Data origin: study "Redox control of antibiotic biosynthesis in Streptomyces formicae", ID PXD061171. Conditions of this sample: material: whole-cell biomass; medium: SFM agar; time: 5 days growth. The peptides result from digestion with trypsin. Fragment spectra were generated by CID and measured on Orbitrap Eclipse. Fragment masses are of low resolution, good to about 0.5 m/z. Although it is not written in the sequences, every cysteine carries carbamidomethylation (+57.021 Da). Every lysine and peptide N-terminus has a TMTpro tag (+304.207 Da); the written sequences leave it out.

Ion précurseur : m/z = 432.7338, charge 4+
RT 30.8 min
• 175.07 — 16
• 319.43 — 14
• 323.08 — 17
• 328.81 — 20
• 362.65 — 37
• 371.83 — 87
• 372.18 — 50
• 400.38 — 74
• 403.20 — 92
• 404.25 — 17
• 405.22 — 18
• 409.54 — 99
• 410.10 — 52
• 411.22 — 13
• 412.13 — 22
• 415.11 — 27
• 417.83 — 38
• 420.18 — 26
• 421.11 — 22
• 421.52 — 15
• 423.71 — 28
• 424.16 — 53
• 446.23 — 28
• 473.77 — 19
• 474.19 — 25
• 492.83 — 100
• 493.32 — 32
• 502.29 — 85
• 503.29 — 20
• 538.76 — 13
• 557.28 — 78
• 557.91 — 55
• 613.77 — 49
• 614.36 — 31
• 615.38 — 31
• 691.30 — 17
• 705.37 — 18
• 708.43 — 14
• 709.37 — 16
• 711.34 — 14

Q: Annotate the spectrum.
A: y1 = 175.07, y3 = 403.20, y4 = 502.29, b4 2+ = 424.16, b5 2+ = 492.83, b6 2+ = 557.28, b7 2+ = 613.77, y3 isotope = 404.25, y4 isotope = 503.29

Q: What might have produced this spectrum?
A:
* ERQEHELVNNR (prob. 99%)

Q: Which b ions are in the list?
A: b4, b5, b6 and b7.

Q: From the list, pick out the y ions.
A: y1, y3 and y4.

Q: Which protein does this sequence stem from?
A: cAMP-binding proteins-catabolite gene activator and regulatory subunit of cAMP-dependent protein kinase (KY5_0683, A0A291Q1T7), residues 294 to 304.